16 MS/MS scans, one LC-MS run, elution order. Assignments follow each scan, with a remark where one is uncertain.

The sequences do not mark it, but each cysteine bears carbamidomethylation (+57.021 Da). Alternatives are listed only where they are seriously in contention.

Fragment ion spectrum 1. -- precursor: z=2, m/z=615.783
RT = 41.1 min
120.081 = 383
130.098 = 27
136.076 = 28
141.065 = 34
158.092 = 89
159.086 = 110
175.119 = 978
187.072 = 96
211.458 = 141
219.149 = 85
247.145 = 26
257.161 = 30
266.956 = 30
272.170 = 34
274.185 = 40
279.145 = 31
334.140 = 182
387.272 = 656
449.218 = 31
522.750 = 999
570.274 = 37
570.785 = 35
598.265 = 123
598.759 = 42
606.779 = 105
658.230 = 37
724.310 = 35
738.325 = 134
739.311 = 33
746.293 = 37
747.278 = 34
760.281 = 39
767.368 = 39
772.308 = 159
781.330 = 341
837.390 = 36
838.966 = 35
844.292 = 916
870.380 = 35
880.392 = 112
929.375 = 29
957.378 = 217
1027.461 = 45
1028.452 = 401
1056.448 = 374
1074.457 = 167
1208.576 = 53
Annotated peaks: 175.119: y1+, 274.185: y2+, 387.272: y3+, 449.218: y8++, 522.750: y9++, 187.072: b2+, 334.140: b3+, 844.292: b8+, 957.378: b9+, 1056.448: b10+, 158.092: y1-NH3+, 257.161: y2-NH3+, 724.310: y6-NH3+, 781.330: y7-NH3+, 880.392: y8-NH3+, 1027.461: y9-NH3+, 1028.452: a10+, 606.779: precursor-H2O++, 219.149: internal-FV-CO, 247.145: internal-FV, 120.081: imm F
Candidates:
#1 GEFVGGCDIVR, carrying a sodium ion in place of a proton (+21.982 Da) at an undetermined site	90%

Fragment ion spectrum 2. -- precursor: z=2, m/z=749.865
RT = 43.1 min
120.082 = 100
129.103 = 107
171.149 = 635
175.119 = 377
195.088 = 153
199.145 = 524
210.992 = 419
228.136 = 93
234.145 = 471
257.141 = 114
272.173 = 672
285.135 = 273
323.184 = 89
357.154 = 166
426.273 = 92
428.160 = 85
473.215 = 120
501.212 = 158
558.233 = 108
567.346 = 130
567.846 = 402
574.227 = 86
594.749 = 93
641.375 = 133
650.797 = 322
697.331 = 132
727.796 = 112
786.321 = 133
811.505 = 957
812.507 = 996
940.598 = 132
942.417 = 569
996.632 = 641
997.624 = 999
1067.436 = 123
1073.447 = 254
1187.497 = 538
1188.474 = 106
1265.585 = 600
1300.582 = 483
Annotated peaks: 234.145: y2+, 786.321: y8+, 942.417: y10+, 1073.447: y11+, 1187.497: y12+, 1300.582: y13+, 650.797: y13++, 199.145: b2+, 426.273: b4+, 1265.585: b13+, 129.103: y1-H2O+, 171.149: a2+
Candidates:
#1 VVLNMGVGEATGDSK and a sodium ion in place of a proton (+21.982 Da), position not fixed by the fragments	40%
#2 anything else	60%

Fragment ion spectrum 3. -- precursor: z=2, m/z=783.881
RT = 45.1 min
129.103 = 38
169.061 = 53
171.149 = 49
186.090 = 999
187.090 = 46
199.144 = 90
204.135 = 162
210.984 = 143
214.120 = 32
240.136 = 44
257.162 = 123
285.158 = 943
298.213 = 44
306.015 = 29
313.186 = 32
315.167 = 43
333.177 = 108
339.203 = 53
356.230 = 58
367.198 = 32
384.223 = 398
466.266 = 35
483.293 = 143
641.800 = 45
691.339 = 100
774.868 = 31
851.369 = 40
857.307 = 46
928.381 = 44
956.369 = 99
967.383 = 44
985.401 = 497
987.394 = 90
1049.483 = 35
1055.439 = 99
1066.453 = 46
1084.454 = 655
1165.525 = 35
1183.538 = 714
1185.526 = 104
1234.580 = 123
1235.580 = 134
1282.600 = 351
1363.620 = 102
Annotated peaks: 204.135: y2+, 333.177: y3+, 928.381: y8+, 985.401: y9+, 1084.454: y10+, 1183.538: y11+, 1282.600: y12+, 641.800: y12++, 691.339: y13++, 186.090: b2+, 285.158: b3+, 384.223: b4+, 483.293: b5+, 1234.580: b12+, 1363.620: b13+, 129.103: y1-H2O+, 315.167: y3-H2O+, 967.383: y9-H2O+, 1066.453: y10-H2O+, 1165.525: y11-H2O+, 169.061: b2-NH3+, 367.198: b4-NH3+, 466.266: b5-NH3+, 257.162: a3+, 356.230: a4+, 774.868: precursor-H2O++, 171.149: internal-VV-CO, 199.144: internal-VV, 214.120: internal-NV, 298.213: internal-VVV, 313.186: internal-NVV, 1235.580: b12+ isotope
Candidates:
#1 ANVVVVGSQWGDEGK plus a sodium ion in place of a proton (+21.982 Da), site not determined	90%

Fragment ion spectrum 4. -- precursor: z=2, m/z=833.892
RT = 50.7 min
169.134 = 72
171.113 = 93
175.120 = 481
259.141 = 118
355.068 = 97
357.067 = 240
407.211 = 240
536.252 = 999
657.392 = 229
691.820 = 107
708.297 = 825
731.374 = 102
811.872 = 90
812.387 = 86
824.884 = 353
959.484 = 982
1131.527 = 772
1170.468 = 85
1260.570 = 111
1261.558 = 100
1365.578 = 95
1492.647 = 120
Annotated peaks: 175.120: y1+, 407.211: y3+, 536.252: y4+, 708.297: y6+, 691.820: y12++, 171.113: b2+, 731.374: b7+, 959.484: b9+, 1131.527: b11+, 1260.570: b12+, 1492.647: b14+, 259.141: y2-NH3+, 1365.578: y12-NH3+, 824.884: precursor-H2O++
Candidates:
#1 VANPVVELDGDEMTR with a sodium ion in place of a proton (+21.982 Da) (unlocalised)	90%

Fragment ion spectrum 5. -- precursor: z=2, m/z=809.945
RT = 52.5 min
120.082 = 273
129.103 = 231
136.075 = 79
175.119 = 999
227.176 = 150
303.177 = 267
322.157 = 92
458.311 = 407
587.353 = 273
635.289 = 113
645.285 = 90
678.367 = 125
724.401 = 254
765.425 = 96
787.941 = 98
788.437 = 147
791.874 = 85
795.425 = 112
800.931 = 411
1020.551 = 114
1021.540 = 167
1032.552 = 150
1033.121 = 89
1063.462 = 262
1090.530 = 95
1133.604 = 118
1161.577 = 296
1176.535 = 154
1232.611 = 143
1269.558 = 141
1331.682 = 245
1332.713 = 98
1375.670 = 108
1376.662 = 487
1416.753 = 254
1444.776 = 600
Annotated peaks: nothing assigned
Candidates: unknown

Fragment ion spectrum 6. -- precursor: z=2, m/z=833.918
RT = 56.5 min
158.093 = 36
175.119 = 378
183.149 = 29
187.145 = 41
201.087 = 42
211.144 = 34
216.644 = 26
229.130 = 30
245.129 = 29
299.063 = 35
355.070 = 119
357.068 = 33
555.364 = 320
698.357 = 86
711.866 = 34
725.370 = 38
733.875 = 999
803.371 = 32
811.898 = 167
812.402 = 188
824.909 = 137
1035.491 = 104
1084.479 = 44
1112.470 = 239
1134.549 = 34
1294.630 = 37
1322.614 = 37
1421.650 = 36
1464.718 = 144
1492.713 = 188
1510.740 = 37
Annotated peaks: 175.119: y1+, 555.364: y5+, 698.357: y13++, 733.875: y14++, 201.087: b2+, 1112.470: b11+, 1322.614: b13+, 1492.713: b15+, 158.093: y1-NH3+, 229.130: y2-NH3+, 1035.491: y10-NH3+, 1134.549: y11-NH3+, 812.402: b9-H2O+, 1084.479: a11+, 1464.718: a15+, 824.909: precursor-H2O++, 183.149: internal-PI-CO, 211.144: internal-PI, 245.129: internal-PF
Candidates:
#1 AEAPFVGTGMEPIVAR, carrying a sodium ion in place of a proton (+21.982 Da) at an undetermined site	40%
#2 anything else	60%

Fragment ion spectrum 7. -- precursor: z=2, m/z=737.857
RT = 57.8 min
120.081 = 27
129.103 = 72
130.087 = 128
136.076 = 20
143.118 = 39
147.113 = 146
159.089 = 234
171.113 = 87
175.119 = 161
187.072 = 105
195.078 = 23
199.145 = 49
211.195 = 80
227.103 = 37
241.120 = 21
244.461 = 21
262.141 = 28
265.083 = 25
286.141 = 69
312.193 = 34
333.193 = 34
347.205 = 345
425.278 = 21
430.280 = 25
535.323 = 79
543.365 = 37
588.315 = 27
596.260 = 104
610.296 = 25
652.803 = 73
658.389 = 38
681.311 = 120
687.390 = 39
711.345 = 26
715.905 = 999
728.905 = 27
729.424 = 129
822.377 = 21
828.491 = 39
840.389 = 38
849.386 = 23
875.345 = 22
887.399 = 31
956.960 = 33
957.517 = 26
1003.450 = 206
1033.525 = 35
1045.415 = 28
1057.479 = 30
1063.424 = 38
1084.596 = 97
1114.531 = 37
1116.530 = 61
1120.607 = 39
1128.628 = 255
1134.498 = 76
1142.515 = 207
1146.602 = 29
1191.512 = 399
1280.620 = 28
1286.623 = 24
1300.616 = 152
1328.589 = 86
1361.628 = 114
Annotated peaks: 147.113: y1+, 333.193: y2+, 588.315: y5+, 840.389: y7+, 1003.450: y8+, 1134.498: y9+, 1191.512: y10+, 596.260: y10++, 652.803: y11++, 1361.628: y12+, 681.311: y12++, 171.113: b2+, 887.399: b8+, 1142.515: b11+, 1328.589: b12+, 129.103: y1-H2O+, 130.087: y1-NH3+, 822.377: y7-H2O+, 143.118: a2+, 136.076: imm Y, 159.089: imm W
Candidates:
#1 LGIGMYETPTGWK with a sodium ion in place of a proton (+21.982 Da) (unlocalised)	90%

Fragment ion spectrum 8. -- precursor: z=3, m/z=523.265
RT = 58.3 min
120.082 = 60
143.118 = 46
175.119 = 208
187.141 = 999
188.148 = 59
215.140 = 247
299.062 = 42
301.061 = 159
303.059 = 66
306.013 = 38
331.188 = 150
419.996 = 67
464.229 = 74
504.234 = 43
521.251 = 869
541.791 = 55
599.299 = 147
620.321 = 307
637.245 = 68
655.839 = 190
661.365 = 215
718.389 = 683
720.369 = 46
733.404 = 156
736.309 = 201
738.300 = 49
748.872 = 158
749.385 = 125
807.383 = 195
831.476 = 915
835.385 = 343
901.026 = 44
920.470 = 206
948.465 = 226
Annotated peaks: 175.119: y1+, 464.229: y4+, 521.251: y5+, 620.321: y6+, 733.404: y7+, 541.791: y10++, 599.299: y11++, 655.839: y12++, 720.369: y13++, 748.872: y14++, 637.245: b6+, 736.309: b7+, 835.385: b8+, 948.465: b9+, 807.383: a8+, 920.470: a9+
Candidates:
#1 AGEIDEVVLVGGMTR, carrying a sodium ion in place of a proton (+21.982 Da) at an undetermined site	90%

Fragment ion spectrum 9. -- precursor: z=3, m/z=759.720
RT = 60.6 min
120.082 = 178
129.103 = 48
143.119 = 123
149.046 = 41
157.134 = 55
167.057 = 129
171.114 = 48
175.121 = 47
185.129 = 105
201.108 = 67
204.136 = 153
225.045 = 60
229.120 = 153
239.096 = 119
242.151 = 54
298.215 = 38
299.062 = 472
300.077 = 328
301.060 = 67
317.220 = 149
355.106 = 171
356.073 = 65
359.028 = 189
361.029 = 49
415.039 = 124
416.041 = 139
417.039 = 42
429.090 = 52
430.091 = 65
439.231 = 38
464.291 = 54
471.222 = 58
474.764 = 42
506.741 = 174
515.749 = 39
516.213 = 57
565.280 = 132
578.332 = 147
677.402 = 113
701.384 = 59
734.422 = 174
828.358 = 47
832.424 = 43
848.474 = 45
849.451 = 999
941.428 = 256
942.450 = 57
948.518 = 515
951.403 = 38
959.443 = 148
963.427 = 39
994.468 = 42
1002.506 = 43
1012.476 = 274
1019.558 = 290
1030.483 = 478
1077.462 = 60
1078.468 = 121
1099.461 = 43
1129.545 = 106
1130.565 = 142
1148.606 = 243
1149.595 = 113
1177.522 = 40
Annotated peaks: 204.136: y2+, 317.220: y3+, 464.291: y4+, 578.332: y5+, 677.402: y6+, 734.422: y7+, 849.451: y8+, 948.518: y9+, 474.764: y9++, 1019.558: y10+, 1148.606: y11+, 185.129: b2+, 298.215: b3+, 959.443: b12+, 1030.483: b13+, 1129.545: b14+, 129.103: y1-H2O+, 832.424: y8-NH3+, 941.428: b12-H2O+, 1012.476: b13-H2O+, 157.134: a2+, 143.119: internal-LG-CO, 171.114: internal-LG, 229.120: internal-VE, 242.151: internal-ALG, 120.082: imm F
Candidates:
#1 LALGGGSSDGGSAVEAVN[Deamidated]GVNFLGK	99%
Order not shown by the fragments: L1-A2, G4-S12, G24-K25

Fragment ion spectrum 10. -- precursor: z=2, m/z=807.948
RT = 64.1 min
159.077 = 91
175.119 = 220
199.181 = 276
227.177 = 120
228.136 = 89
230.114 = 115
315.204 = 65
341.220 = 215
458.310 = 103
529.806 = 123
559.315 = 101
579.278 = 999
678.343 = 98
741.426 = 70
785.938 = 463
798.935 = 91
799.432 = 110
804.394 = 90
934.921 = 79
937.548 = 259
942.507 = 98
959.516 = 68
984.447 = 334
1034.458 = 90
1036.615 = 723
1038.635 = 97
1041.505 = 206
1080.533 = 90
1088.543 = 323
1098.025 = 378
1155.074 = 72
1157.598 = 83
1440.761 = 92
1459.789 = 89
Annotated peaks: 175.119: y1+, 458.310: y4+, 741.426: y7+, 937.548: y9+, 1036.615: y10+, 159.077: b2+, 230.114: b3+, 579.278: b6+, 678.343: b7+, 1440.761: b15+, 798.935: precursor-H2O++, 799.432: precursor-NH3++, 199.181: internal-LL-CO, 227.177: internal-LL, 341.220: internal-GAIV
Candidates:
#1 TGAIVDVPVGPELLGR and a sodium ion in place of a proton (+21.982 Da), position not fixed by the fragments	40%
#2 anything else	60%

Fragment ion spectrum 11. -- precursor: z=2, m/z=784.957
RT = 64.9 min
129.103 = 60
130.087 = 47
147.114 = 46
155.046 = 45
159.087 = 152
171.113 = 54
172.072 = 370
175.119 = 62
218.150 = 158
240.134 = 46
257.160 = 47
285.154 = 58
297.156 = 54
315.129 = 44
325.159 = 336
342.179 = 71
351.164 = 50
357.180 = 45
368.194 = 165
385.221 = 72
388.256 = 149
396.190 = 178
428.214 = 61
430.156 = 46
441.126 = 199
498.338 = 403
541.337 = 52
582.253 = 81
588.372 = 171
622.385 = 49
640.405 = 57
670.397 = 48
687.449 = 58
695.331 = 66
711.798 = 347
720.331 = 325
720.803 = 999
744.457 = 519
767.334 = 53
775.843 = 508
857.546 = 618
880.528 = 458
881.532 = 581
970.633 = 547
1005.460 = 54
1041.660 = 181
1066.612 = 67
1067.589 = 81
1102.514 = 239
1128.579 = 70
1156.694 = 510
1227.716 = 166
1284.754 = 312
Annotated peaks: 147.114: y1+, 218.150: y2+, 388.256: y4+, 588.372: y6+, 687.449: y7+, 744.457: y8+, 857.546: y9+, 970.633: y10+, 1041.660: y11+, 1156.694: y12+, 1227.716: y13+, 1284.754: y14+, 172.072: b2+, 285.154: b3+, 342.179: b4+, 129.103: y1-H2O+, 130.087: y1-NH3+, 155.046: b2-NH3+, 396.190: b5-NH3+, 582.253: b7-NH3+, 695.331: b8-NH3+, 257.160: a3+, 171.113: internal-LG, 315.129: internal-GAN[Deamidated]A, 357.180: internal-LGAN[Deamidated]
Candidates:
#1 GNLGAN[Deamidated]AILGVSLAVAK	99%
Order not shown by the fragments: G1-N2, S12-L13, A14-V15

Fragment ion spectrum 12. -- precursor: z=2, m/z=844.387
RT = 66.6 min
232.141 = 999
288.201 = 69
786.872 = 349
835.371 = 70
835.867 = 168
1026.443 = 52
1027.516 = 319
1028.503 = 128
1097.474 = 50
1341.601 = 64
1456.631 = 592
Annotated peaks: nothing assigned
Candidates: unassigned

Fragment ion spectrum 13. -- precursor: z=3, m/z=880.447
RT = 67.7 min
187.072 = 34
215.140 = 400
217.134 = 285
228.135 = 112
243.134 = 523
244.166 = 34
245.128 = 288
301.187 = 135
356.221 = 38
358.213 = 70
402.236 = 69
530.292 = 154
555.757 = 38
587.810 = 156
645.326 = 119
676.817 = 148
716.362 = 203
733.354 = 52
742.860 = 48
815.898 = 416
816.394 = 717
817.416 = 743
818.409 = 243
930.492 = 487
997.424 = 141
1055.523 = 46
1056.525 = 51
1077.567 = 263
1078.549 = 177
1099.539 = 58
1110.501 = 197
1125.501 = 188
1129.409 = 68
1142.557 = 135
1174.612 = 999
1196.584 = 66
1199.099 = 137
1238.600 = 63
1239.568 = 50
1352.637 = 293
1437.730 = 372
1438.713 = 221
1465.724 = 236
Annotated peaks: 244.166: y2+, 301.187: y3+, 402.236: y4+, 645.326: y6+, 716.362: y7+, 817.416: y8+, 930.492: y9+, 1077.567: y10+, 1174.612: y11+, 587.810: y11++, 1055.523: y19++, 1142.557: y21++, 1199.099: y22++, 243.134: b2+, 356.221: b3+, 530.292: b5+, 1125.501: b10+, 1238.600: b11+, 1352.637: b12+, 1465.724: b13+, 215.140: a2+, 1437.730: a13+, 187.072: internal-AD, 217.134: internal-PF-CO, 228.135: internal-IN, 245.128: internal-PF, 358.213: internal-LPF
Candidates:
#1 IELSSSQQTEINLPFITADQTGPK with a sodium ion in place of a proton (+21.982 Da) (unlocalised)	90%

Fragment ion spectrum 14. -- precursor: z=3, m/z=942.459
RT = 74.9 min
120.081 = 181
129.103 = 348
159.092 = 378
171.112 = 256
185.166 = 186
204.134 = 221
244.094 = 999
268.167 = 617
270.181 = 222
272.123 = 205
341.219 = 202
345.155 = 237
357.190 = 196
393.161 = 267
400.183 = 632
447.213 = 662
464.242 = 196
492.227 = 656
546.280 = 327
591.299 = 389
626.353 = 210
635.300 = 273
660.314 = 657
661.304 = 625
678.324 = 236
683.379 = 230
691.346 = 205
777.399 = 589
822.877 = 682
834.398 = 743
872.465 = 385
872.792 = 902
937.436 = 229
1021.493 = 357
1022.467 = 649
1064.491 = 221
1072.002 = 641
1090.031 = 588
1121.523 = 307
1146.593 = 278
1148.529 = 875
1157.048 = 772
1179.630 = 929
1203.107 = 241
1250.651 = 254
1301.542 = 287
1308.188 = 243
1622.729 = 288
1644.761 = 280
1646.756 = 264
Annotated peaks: nothing assigned
Candidates: unknown

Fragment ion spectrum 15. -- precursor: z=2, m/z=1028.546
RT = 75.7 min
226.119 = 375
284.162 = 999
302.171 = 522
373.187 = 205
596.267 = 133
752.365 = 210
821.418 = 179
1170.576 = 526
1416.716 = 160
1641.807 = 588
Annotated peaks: 596.267: y5+, 1170.576: y11+, 1416.716: y13+, 821.418: y15++, 302.171: b3+, 284.162: b3-H2O+, 226.119: internal-PQ, 373.187: internal-PQF
Candidates:
#1 STILPQFVGLTFGVYN[Deamidated]GNK	60%
#2 STILPQFVGLTFGVYNGN[Deamidated]K	25%
#3 anything else	15%

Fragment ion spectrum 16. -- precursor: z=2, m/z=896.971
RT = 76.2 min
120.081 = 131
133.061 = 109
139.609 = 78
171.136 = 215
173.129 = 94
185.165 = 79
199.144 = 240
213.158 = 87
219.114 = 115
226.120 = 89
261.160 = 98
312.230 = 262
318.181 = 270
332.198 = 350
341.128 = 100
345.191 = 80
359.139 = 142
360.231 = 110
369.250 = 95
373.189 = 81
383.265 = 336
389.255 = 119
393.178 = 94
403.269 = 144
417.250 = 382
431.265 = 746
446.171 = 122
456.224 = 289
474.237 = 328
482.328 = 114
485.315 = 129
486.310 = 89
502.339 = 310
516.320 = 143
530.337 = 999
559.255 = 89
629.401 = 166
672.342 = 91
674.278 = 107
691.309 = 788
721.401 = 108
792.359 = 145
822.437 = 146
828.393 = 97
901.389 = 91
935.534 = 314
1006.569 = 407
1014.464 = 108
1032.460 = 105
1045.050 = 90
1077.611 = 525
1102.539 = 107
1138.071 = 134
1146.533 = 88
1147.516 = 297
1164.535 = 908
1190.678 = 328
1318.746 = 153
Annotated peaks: 133.061: y1+, 691.309: y6+, 792.359: y7+, 1164.535: y11+, 199.144: b2+, 312.230: b3+, 530.337: b5+, 629.401: b6+, 674.278: y6-NH3+, 1146.533: y11-H2O+, 1147.516: y11-NH3+, 502.339: a5+, 226.120: internal-PGA, 318.181: internal-FAV, 332.198: internal-LFA, 341.128: internal-PTC-H2O, 359.139: internal-PTC, 360.231: internal-VLF, 373.189: internal-PGAF, 431.265: internal-VLFA, 446.171: internal-PTCS, 474.237: internal-PGAFT, 559.255: internal-PTCSL, 120.081: imm F
Candidates:
#1 VVLFAVPGAFTPTCSLN	90%
Order not shown by the fragments: F4-A5, P7-F10, P12-L16

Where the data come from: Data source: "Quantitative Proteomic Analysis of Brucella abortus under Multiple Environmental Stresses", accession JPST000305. The sample was prepared from Brucella abortus. Sample conditions: strain: 104-M; material: cells. The digestion used trypsin. The instrument used was Q Exactive.